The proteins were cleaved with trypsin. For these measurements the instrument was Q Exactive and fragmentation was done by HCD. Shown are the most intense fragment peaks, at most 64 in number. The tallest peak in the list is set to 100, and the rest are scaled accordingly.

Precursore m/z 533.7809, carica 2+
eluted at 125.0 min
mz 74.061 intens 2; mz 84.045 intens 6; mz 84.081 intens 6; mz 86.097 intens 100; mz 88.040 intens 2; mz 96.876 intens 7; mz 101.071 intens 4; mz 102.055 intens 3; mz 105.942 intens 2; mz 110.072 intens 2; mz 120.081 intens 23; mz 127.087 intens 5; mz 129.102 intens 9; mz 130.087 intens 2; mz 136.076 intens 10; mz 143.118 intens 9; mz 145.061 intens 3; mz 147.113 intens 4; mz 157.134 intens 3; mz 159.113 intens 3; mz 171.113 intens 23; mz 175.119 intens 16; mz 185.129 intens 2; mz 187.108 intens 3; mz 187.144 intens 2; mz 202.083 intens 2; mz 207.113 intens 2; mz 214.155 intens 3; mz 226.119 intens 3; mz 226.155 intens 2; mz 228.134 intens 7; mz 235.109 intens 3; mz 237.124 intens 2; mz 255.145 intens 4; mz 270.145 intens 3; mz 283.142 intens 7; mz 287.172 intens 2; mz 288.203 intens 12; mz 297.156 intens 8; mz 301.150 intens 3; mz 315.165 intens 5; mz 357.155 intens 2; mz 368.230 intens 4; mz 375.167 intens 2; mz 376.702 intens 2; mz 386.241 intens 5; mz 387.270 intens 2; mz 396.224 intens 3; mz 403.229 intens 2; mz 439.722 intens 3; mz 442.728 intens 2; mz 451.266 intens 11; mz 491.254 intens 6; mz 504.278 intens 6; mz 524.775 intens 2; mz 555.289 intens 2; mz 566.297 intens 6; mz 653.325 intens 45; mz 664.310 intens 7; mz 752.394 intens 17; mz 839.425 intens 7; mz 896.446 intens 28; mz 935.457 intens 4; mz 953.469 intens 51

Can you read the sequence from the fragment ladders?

The neutral mass is 1065.547 Da for the 2+ precursor at m/z 533.7809.

y ions read from the C-terminal end; the starting point is water plus a proton (19.018):
y1 175.119: +156.101 = R
y2 288.203: +113.084 = L/I
y3 451.266: +163.063 = Y
y4 566.297: +115.031 = D
y5 653.325: +87.028 = S
y6 752.394: +99.069 = V
y7 839.425: +87.031 = S
y8 896.446: +57.021 = G
y9 953.469: +57.023 = G
MH+ exceeds the last y ion by 113.09, corresponding to L/I

b ladder from the N-terminus, baseline proton = 1.007:
b2 171.113: +170.106 = a gap, perhaps A + V, or G + L/I
b3 228.134: +57.021 = G
b4 315.165: +87.031 = S

Assigned peptide LGGSVSDYIR, theoretical mass 1065.545 Da. The mass differences alone cannot distinguish L from I.

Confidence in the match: 99%
Matched peaks: 86.097 [imm. L/I], 953.469 [y9], 653.325 [y5], 896.446 [y8], 171.113 [b2], 752.394 [y6], 175.119 [y1], 288.203 [y2], 451.266 [y3], 136.076 [imm. Y], 143.118 [a2], 297.156 [b4-18], 839.425 [y7], 228.134 [b3], 566.297 [y4], 315.165 [b4], 935.457 [y9-18], 187.108 [internal SV], 145.061 [internal GS], 301.150 [internal GGSV], 159.113 [internal SV-28], 439.722 [y8-18^2+], 396.224 [b5-18], 524.775 [precursor-18^2+], 88.040 [imm. D], 287.172 [a4], 202.083 [internal GGS], 376.702 [y6^2+]